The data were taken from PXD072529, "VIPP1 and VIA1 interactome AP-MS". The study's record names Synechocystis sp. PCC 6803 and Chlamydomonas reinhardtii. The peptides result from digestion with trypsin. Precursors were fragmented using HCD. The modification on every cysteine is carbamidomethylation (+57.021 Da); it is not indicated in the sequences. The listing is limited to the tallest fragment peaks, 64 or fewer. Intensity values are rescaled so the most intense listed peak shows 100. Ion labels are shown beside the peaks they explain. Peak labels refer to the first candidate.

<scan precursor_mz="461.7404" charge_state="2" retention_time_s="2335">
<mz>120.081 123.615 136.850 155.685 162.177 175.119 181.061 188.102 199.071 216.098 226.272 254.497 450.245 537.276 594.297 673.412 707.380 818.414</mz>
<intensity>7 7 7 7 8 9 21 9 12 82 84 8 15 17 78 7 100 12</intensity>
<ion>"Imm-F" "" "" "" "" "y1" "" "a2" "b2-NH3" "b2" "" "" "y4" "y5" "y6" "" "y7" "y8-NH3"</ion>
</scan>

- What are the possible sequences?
  SQLGSGAFR
P(correct): 99%
Also possible: none close

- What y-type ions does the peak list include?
  y1, y4, y5, y6 and y7.

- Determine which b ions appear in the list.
  b2.

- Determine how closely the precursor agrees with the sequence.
  m/z (calc) = 461.7407; error = -0.6 ppm.

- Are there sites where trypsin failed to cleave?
  None present.